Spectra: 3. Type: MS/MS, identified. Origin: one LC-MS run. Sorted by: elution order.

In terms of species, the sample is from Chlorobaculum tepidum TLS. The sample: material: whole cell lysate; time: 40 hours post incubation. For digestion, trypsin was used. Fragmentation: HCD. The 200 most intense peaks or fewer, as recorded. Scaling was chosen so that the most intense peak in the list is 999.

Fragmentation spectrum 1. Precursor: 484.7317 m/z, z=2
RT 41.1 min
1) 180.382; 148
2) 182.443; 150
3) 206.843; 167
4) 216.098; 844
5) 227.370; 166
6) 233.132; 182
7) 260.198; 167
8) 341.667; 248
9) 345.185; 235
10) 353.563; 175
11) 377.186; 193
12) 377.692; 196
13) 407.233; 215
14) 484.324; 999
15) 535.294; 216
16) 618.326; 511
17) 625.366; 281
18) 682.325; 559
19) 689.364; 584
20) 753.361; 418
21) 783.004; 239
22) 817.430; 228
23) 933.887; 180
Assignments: 260.198 is y2; 407.233 is y3; 535.294 is y4; 682.325 is y5; 341.667 is y5²⁺; 753.361 is y6; 377.186 is y6²⁺; 216.098 is b3; 618.326 is y5-CH4SO; 689.364 is y6-CH4SO; 345.185 is y6-CH4SO²⁺
ID: SGAAM[Oxidation]QM[Oxidation]LK
Certainty: 0.99
Modifications: oxidation on M5 and oxidation on M7
Monoisotopic mass: 967.4467 Da
Precursor error: +2.2 ppm
Explained intensity: 57%
Bond coverage: 5 of 8
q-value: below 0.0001
Neutral mass: 967.449 Da

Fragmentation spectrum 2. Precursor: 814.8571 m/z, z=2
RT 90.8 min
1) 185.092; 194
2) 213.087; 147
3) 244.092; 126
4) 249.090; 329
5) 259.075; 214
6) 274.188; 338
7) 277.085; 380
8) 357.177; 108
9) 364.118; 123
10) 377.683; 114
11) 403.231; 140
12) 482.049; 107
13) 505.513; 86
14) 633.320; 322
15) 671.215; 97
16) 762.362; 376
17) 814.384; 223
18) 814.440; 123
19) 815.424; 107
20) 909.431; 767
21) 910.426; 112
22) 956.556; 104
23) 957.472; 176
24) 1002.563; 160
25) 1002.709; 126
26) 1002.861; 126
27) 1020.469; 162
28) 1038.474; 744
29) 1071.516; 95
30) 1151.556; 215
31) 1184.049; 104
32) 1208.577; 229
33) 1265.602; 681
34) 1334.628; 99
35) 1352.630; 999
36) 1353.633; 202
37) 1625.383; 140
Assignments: 274.188 is y2; 403.231 is y3; 633.320 is y5; 762.362 is y6; 909.431 is y7; 1038.474 is y8; 1151.556 is y9; 1208.577 is y10; 1265.602 is y11; 1352.630 is y12; 277.085 is b2; 364.118 is b3; 1020.469 is y8-H2O; 1334.628 is y12-H2O; 213.087 is b2-CH4SO; 259.075 is b2-H2O; 249.090 is a2; 357.177 is GGLE internal; 910.426 is y7 iso1; 1353.633 is y12 iso1
ID: M[Oxidation]ESGGLEFETEEVR
Certainty: 0.99
Modifications: oxidation on M1
Monoisotopic mass: 1627.7036 Da
Precursor error: -2.4 ppm
Explained intensity: 75%
Bond coverage: 10 of 13
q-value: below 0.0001
Neutral mass: 1627.700 Da

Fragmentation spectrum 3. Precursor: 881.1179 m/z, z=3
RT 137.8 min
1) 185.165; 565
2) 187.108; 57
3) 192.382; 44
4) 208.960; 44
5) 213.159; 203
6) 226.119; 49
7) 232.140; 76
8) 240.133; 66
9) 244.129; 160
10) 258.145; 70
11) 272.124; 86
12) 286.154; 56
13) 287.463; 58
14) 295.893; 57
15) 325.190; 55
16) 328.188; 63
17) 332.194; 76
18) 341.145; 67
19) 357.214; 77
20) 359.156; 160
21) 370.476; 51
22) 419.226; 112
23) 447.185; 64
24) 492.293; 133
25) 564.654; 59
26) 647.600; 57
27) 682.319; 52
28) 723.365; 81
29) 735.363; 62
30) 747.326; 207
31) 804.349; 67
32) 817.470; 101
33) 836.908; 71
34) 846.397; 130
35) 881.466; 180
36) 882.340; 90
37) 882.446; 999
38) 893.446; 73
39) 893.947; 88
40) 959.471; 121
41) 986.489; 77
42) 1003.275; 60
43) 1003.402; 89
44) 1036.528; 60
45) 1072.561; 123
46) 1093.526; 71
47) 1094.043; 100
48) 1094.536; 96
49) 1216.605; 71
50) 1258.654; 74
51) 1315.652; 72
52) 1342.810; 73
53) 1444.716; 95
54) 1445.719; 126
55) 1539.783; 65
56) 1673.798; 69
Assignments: 332.194 is y3; 419.226 is y4; 735.363 is y8; 1444.716 is y14; 836.908 is y16²⁺; 893.446 is y17²⁺; 986.489 is y18²⁺; 1093.526 is y20²⁺; 213.159 is b2; 357.214 is b4; 258.145 is y2-NH3; 846.397 is y9-H2O; 185.165 is a2; 226.119 is VSG-H2O internal; 244.129 is VSG internal; 272.124 is GVD internal; 359.156 is SGVD internal; 893.947 is y17²⁺ iso1; 1445.719 is y14 iso1
ID: LVSGVDVWLNNPVRPMEASGTSGQK
Certainty: 0.90
Modifications: none
Monoisotopic mass: 2640.3330 Da
Precursor error: -0.4 ppm
Explained intensity: 38%
Bond coverage: 10 of 24
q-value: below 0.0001
Neutral mass: 2640.332 Da